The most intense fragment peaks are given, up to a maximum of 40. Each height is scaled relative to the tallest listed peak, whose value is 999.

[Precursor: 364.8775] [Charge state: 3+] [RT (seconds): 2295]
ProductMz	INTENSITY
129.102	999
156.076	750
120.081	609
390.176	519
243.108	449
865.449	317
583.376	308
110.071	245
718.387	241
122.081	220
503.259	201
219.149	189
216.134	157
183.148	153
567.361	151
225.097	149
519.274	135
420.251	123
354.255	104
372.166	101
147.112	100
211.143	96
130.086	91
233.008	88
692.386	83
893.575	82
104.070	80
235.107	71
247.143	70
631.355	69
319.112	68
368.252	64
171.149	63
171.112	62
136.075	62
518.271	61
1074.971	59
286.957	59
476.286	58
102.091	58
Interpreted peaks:
110.071: Imm-H
120.081: Imm-F
156.076: y1
211.143: b2-NH3
216.134: SK internal
219.149: VF-CO internal
225.097: y2-H2O
235.107: FS internal
243.108: y2
247.143: VF internal
372.166: y3-H2O
390.176: y3
476.286: FSKI internal
503.259: y4
631.355: y5
718.387: y6
865.449: y7
Match: KVFSKIFSH, probability 0.99
Elemental formula: C53H81N13O12
Calculated monoisotopic mass: 1091.6128 Da
Mass error: -1.9 ppm
Intensity explained: 57%
Bonds covered: 7 of 8
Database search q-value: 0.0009
Protein: Cytochrome P450 26B1 (CYP26B1, Q9NR63)
Location: 143-151

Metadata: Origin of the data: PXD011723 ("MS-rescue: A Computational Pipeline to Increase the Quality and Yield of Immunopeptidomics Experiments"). The specimen is from Homo sapiens. The samples were not digested with a protease. The instrument used was Orbitrap Fusion Lumos.